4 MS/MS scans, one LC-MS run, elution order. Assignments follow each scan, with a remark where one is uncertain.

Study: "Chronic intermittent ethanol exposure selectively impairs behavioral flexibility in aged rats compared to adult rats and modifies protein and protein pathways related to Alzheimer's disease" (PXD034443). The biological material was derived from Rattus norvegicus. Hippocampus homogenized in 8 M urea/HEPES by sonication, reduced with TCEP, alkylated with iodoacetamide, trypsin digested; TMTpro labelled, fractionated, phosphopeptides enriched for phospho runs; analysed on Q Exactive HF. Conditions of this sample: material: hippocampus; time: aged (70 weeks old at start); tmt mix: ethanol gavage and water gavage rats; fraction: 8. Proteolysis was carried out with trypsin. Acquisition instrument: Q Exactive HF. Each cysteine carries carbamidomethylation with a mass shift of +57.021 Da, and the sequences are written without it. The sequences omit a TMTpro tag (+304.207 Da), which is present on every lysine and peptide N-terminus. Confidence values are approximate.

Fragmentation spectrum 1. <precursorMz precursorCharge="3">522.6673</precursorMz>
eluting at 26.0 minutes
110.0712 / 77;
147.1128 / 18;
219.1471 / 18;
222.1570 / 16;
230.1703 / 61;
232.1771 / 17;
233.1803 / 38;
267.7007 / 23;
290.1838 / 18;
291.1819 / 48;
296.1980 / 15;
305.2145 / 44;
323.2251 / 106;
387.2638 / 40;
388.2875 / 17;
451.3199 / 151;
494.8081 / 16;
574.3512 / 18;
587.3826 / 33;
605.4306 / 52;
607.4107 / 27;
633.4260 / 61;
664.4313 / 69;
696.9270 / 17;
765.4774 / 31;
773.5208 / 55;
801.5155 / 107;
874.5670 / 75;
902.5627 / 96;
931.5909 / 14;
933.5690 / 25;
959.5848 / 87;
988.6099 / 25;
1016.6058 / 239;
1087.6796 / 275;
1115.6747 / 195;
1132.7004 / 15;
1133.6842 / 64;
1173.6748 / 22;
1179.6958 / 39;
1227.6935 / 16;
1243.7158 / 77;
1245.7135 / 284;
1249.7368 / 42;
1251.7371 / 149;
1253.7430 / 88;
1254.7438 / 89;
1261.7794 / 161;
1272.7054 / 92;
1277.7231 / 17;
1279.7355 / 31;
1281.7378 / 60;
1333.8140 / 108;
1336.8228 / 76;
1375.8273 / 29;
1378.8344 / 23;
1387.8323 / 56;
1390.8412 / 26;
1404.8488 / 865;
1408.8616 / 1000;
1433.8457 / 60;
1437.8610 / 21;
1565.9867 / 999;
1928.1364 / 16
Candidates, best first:
1. AAVALAGTGVK | 0.70
2. AAVALATGGVK | 0.20
Peak assignments (first sequence):
110.0712 / 77 = ?;
147.1128 / 18 = ?;
219.1471 / 18 = ?;
222.1570 / 16 = ?;
230.1703 / 61 = ?;
232.1771 / 17 = ?;
233.1803 / 38 = ?;
267.7007 / 23 = ?;
290.1838 / 18 = ?;
291.1819 / 48 = ?;
296.1980 / 15 = ?;
305.2145 / 44 = tag ion;
323.2251 / 106 = ?;
387.2638 / 40 = ?;
388.2875 / 17 = ?;
451.3199 / 151 = y1;
494.8081 / 16 = ?;
574.3512 / 18 = ?;
587.3826 / 33 = ?;
605.4306 / 52 = ?;
607.4107 / 27 = y3;
633.4260 / 61 = ?;
664.4313 / 69 = ?;
696.9270 / 17 = ?;
765.4774 / 31 = y5;
773.5208 / 55 = a6;
801.5155 / 107 = b6;
874.5670 / 75 = ?;
902.5627 / 96 = ?;
931.5909 / 14 = y7-H2O;
933.5690 / 25 = ?;
959.5848 / 87 = b8;
988.6099 / 25 = a9;
1016.6058 / 239 = b9;
1087.6796 / 275 = a10;
1115.6747 / 195 = b10;
1132.7004 / 15 = ?;
1133.6842 / 64 = ?;
1173.6748 / 22 = ?;
1179.6958 / 39 = ?;
1227.6935 / 16 = ?;
1243.7158 / 77 = ?;
1245.7135 / 284 = ?;
1249.7368 / 42 = ?;
1251.7371 / 149 = ?;
1253.7430 / 88 = ?;
1254.7438 / 89 = ?;
1261.7794 / 161 = ?;
1272.7054 / 92 = ?;
1277.7231 / 17 = ?;
1279.7355 / 31 = ?;
1281.7378 / 60 = ?;
1333.8140 / 108 = ?;
1336.8228 / 76 = ?;
1375.8273 / 29 = ?;
1378.8344 / 23 = ?;
1387.8323 / 56 = ?;
1390.8412 / 26 = ?;
1404.8488 / 865 = ?;
1408.8616 / 1000 = ?;
1433.8457 / 60 = ?;
1437.8610 / 21 = ?;
1565.9867 / 999 = parent;
1928.1364 / 16 = ?

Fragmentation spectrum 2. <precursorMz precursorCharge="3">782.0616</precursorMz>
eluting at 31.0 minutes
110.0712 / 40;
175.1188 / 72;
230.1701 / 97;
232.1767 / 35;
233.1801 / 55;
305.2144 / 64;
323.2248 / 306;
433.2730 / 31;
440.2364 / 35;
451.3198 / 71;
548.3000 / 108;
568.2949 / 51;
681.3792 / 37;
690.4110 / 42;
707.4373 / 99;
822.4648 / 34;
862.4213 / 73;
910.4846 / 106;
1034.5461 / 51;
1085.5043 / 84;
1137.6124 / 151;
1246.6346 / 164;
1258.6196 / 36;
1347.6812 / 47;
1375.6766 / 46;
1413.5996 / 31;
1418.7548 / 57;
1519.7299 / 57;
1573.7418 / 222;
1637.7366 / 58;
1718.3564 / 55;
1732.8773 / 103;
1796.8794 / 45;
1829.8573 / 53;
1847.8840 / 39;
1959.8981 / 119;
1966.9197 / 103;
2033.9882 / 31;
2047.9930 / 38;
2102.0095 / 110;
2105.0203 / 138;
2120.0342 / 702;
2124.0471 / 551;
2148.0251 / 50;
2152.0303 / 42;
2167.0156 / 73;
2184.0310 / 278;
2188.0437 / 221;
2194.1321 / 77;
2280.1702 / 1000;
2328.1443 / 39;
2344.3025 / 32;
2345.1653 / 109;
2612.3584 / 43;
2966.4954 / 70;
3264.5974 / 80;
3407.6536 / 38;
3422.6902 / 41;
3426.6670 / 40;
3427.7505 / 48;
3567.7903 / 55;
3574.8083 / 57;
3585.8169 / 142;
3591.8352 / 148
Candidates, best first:
1. QDAQDRLDEM[Oxidation]DQQK | 0.90
Cleavages seen: 8 of 13; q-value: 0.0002; Residues whose order the peaks leave open: A3-D5, R6-D8
Peak assignments:
110.0712 / 40 = ?;
175.1188 / 72 = ?;
230.1701 / 97 = ?;
232.1767 / 35 = ?;
233.1801 / 55 = ?;
305.2144 / 64 = tag ion;
323.2248 / 306 = ?;
433.2730 / 31 = b1;
440.2364 / 35 = ?;
451.3198 / 71 = y1;
548.3000 / 108 = b2;
568.2949 / 51 = ?;
681.3792 / 37 = ?;
690.4110 / 42 = y3-NH3;
707.4373 / 99 = y3;
822.4648 / 34 = y4;
862.4213 / 73 = b5;
910.4846 / 106 = ?;
1034.5461 / 51 = y6-CH4SO;
1085.5043 / 84 = ?;
1137.6124 / 151 = ?;
1246.6346 / 164 = b8;
1258.6196 / 36 = ?;
1347.6812 / 47 = a9;
1375.6766 / 46 = b9;
1413.5996 / 31 = ?;
1418.7548 / 57 = y9-CH4SO;
1519.7299 / 57 = ?;
1573.7418 / 222 = b11-CH4SO;
1637.7366 / 58 = b11;
1718.3564 / 55 = ?;
1732.8773 / 103 = y12-CH4SO;
1796.8794 / 45 = y12;
1829.8573 / 53 = b13-CH4SO;
1847.8840 / 39 = ?;
1959.8981 / 119 = ?;
1966.9197 / 103 = ?;
2033.9882 / 31 = ?;
2047.9930 / 38 = ?;
2102.0095 / 110 = ?;
2105.0203 / 138 = ?;
2120.0342 / 702 = ?;
2124.0471 / 551 = ?;
2148.0251 / 50 = ?;
2152.0303 / 42 = ?;
2167.0156 / 73 = ?;
2184.0310 / 278 = ?;
2188.0437 / 221 = ?;
2194.1321 / 77 = ?;
2280.1702 / 1000 = ?;
2328.1443 / 39 = ?;
2344.3025 / 32 = ?;
2345.1653 / 109 = ?;
2612.3584 / 43 = ?;
2966.4954 / 70 = ?;
3264.5974 / 80 = ?;
3407.6536 / 38 = ?;
3422.6902 / 41 = ?;
3426.6670 / 40 = ?;
3427.7505 / 48 = ?;
3567.7903 / 55 = ?;
3574.8083 / 57 = ?;
3585.8169 / 142 = ?;
3591.8352 / 148 = ?

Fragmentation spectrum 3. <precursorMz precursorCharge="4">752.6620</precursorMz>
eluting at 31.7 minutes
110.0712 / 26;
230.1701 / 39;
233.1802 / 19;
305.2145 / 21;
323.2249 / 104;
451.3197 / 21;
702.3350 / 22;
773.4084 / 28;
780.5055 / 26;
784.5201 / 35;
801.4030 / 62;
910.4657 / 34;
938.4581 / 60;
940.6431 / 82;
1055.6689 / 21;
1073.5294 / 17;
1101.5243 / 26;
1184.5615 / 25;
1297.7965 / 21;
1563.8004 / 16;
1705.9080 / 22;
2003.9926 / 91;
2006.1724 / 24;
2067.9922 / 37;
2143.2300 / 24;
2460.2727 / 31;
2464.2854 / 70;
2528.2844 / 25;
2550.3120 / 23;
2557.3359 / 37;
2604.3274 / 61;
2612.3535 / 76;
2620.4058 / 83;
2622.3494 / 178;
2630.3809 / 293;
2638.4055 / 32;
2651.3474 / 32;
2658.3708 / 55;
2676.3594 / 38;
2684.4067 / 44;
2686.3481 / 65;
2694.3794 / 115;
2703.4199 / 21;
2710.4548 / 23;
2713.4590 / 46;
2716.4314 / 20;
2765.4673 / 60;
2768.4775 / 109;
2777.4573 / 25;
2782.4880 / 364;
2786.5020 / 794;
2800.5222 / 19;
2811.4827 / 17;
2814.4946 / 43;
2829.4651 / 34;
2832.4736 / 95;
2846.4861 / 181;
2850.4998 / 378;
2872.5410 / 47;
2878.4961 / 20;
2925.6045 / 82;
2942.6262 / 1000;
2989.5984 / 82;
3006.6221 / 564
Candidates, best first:
1. RGQTCVVHYTGM[Oxidation]LEDGKK | 0.90
Cleavages seen: 5 of 17; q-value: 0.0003; Residues whose order the peaks leave open: R1-G11, L13-E14, G16-K17
Peak assignments:
110.0712 / 26 = immonium H;
230.1701 / 39 = ?;
233.1802 / 19 = ?;
305.2145 / 21 = tag ion;
323.2249 / 104 = ?;
451.3197 / 21 = y1;
702.3350 / 22 = ?;
773.4084 / 28 = ?;
780.5055 / 26 = ?;
784.5201 / 35 = ?;
801.4030 / 62 = ?;
910.4657 / 34 = ?;
938.4581 / 60 = ?;
940.6431 / 82 = y3;
1055.6689 / 21 = y4;
1073.5294 / 17 = ?;
1101.5243 / 26 = ?;
1184.5615 / 25 = ?;
1297.7965 / 21 = y6;
1563.8004 / 16 = b11;
1705.9080 / 22 = ?;
2003.9926 / 91 = b15-CH4SO;
2006.1724 / 24 = ?;
2067.9922 / 37 = b15;
2143.2300 / 24 = ?;
2460.2727 / 31 = ?;
2464.2854 / 70 = ?;
2528.2844 / 25 = ?;
2550.3120 / 23 = ?;
2557.3359 / 37 = ?;
2604.3274 / 61 = ?;
2612.3535 / 76 = ?;
2620.4058 / 83 = ?;
2622.3494 / 178 = ?;
2630.3809 / 293 = ?;
2638.4055 / 32 = ?;
2651.3474 / 32 = ?;
2658.3708 / 55 = ?;
2676.3594 / 38 = ?;
2684.4067 / 44 = ?;
2686.3481 / 65 = ?;
2694.3794 / 115 = ?;
2703.4199 / 21 = ?;
2710.4548 / 23 = ?;
2713.4590 / 46 = ?;
2716.4314 / 20 = ?;
2765.4673 / 60 = ?;
2768.4775 / 109 = ?;
2777.4573 / 25 = ?;
2782.4880 / 364 = ?;
2786.5020 / 794 = ?;
2800.5222 / 19 = ?;
2811.4827 / 17 = ?;
2814.4946 / 43 = ?;
2829.4651 / 34 = ?;
2832.4736 / 95 = ?;
2846.4861 / 181 = ?;
2850.4998 / 378 = ?;
2872.5410 / 47 = ?;
2878.4961 / 20 = ?;
2925.6045 / 82 = ?;
2942.6262 / 1000 = ?;
2989.5984 / 82 = ?;
3006.6221 / 564 = ?

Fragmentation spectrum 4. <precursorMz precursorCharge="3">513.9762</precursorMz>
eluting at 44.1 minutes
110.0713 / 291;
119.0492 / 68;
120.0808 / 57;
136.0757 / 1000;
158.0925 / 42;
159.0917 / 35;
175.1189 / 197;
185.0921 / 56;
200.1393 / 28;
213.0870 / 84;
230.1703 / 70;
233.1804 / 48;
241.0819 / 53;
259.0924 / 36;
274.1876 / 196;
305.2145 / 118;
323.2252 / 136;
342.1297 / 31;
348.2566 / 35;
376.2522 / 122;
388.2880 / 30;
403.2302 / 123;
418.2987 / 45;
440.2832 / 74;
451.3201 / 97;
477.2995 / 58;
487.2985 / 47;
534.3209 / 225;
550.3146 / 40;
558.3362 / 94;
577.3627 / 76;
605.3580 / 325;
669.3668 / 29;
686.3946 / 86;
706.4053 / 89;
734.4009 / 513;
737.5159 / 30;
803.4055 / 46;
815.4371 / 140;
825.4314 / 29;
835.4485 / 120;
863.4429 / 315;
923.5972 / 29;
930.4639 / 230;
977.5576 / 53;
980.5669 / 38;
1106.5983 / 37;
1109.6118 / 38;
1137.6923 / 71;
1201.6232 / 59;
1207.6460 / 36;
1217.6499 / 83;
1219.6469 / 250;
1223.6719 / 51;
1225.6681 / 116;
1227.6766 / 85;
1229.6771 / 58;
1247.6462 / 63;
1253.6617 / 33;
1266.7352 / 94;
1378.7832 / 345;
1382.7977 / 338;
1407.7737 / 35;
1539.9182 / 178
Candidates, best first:
1. KWVDEVR | 0.90
Cleavages seen: 5 of 6; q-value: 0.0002; Residues whose order the peaks leave open: V3-D4
Peak assignments:
110.0713 / 291 = ?;
119.0492 / 68 = ?;
120.0808 / 57 = ?;
136.0757 / 1000 = ?;
158.0925 / 42 = y1-NH3;
159.0917 / 35 = immonium W;
175.1189 / 197 = y1;
185.0921 / 56 = ?;
200.1393 / 28 = ?;
213.0870 / 84 = ?;
230.1703 / 70 = ?;
233.1804 / 48 = ?;
241.0819 / 53 = ?;
259.0924 / 36 = ?;
274.1876 / 196 = y2;
305.2145 / 118 = tag ion;
323.2252 / 136 = ?;
342.1297 / 31 = ?;
348.2566 / 35 = ?;
376.2522 / 122 = ?;
388.2880 / 30 = ?;
403.2302 / 123 = y3;
418.2987 / 45 = ?;
440.2832 / 74 = ?;
451.3201 / 97 = ?;
477.2995 / 58 = ?;
487.2985 / 47 = ?;
534.3209 / 225 = ?;
550.3146 / 40 = ?;
558.3362 / 94 = ?;
577.3627 / 76 = ?;
605.3580 / 325 = ?;
669.3668 / 29 = ?;
686.3946 / 86 = ?;
706.4053 / 89 = ?;
734.4009 / 513 = ?;
737.5159 / 30 = b1;
803.4055 / 46 = y6;
815.4371 / 140 = ?;
825.4314 / 29 = ?;
835.4485 / 120 = ?;
863.4429 / 315 = ?;
923.5972 / 29 = b2;
930.4639 / 230 = ?;
977.5576 / 53 = ?;
980.5669 / 38 = ?;
1106.5983 / 37 = ?;
1109.6118 / 38 = ?;
1137.6923 / 71 = b4;
1201.6232 / 59 = ?;
1207.6460 / 36 = ?;
1217.6499 / 83 = ?;
1219.6469 / 250 = ?;
1223.6719 / 51 = ?;
1225.6681 / 116 = ?;
1227.6766 / 85 = ?;
1229.6771 / 58 = ?;
1247.6462 / 63 = ?;
1253.6617 / 33 = ?;
1266.7352 / 94 = b5;
1378.7832 / 345 = ?;
1382.7977 / 338 = ?;
1407.7737 / 35 = ?;
1539.9182 / 178 = parent